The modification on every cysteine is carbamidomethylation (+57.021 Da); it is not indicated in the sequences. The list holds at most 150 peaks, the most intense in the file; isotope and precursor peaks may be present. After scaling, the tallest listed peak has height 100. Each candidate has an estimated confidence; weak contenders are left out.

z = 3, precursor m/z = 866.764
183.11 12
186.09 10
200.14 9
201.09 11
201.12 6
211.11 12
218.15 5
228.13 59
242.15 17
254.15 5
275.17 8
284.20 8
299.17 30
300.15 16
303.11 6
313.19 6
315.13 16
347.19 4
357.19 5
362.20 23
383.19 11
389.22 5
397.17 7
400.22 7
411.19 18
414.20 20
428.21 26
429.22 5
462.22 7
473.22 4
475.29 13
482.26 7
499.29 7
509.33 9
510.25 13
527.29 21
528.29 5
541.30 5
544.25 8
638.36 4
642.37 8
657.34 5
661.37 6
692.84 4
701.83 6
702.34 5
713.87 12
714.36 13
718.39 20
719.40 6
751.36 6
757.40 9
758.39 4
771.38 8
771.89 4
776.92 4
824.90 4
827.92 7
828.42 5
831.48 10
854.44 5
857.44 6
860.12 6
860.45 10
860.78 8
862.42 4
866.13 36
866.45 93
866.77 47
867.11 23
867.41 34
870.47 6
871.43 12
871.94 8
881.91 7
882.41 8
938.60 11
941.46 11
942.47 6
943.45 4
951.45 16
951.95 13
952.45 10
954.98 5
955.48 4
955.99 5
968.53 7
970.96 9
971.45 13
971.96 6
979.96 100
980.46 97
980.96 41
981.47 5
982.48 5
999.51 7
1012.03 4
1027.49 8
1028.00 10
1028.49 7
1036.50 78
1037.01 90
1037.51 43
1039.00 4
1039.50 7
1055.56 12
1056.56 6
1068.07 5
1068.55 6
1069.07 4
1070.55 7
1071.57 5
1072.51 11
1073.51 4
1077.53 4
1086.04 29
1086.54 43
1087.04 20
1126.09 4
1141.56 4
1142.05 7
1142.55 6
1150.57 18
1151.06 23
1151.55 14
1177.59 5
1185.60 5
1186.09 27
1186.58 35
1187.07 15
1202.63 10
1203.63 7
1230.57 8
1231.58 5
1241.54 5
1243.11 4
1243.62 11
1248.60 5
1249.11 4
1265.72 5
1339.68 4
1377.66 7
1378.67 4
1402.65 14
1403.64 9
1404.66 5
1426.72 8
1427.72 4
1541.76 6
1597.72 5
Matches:
* LNAEVIGCSIDSHFSHLGWINTK (high, 99%)
PTMs: only the fixed ones
Theoretical neutral mass: 2597.2697 Da
Explained intensity: 61%
Backbone bonds with an ion: 20 of 22
Species: Psylliodes chrysocephalus
Matched peaks: [(362.20, "y3"), (475.29, "y4"), (661.37, "y5"), (718.39, "y6"), (831.48, "y7"), (968.53, "y8"), (1055.56, "y9"), (1202.63, "y10"), (1339.68, "y11"), (1426.72, "y12"), (713.87, "y12 2+"), (1541.76, "y13"), (771.38, "y13 2+"), (827.92, "y14 2+"), (871.43, "y15 2+"), (951.45, "y16 2+"), (979.96, "y17 2+"), (1036.50, "y18 2+"), (1086.04, "y19 2+"), (1150.57, "y20 2+"), (1186.09, "y21 2+"), (1243.11, "y22 2+"), (228.13, "b2"), (299.17, "b3"), (428.21, "b4"), (527.29, "b5"), (1185.60, "y10-NH3"), (970.96, "y17-H2O 2+"), (971.45, "y17-NH3 2+"), (1028.00, "y18-NH3 2+"), (1077.53, "y19-NH3 2+"), (1141.56, "y20-H2O 2+"), (1142.05, "y20-NH3 2+"), (211.11, "b2-NH3"), (411.19, "b4-NH3"), (510.25, "b5-NH3"), (200.14, "a2"), (400.22, "a4"), (183.11, "int(SI-H2O)"), (186.09, "int(NA)"), (201.09, "int(AE)"), (201.12, "int(SI)"), (315.13, "int(NAE)"), (414.20, "int(NAEV)"), (429.22, "b4 iso1"), (528.29, "b5 iso1"), (714.36, "y12 2+ iso1"), (719.40, "y6 iso1"), (771.89, "y13 2+ iso1"), (828.42, "y14 2+ iso1"), (871.94, "y15 2+ iso1"), (951.95, "y16 2+ iso1"), (952.45, "y16 2+ iso2"), (980.46, "y17 2+ iso1"), (980.96, "y17 2+ iso2"), (981.47, "y17 2+ iso3"), (1037.01, "y18 2+ iso1"), (1037.51, "y18 2+ iso2"), (1056.56, "y9 iso1"), (1086.54, "y19 2+ iso1"), (1087.04, "y19 2+ iso2"), (1142.55, "y20-NH3 2+ iso1"), (1151.06, "y20 2+ iso1"), (1203.63, "y10 iso1"), (1243.62, "y22 2+ iso1"), (1427.72, "y12 iso1")]

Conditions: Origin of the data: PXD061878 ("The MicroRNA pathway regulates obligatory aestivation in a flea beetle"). Species of origin: Psylliodes chrysocephalus. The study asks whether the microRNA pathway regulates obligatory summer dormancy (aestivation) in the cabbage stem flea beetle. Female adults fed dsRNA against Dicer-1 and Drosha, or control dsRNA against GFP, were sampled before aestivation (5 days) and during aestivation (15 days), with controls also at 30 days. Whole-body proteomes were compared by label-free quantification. Conditions of this sample: material: whole body, adult females (pool of 4). Protease for the digest: trypsin. MS instrument: Q Exactive | fragmentation: HCD.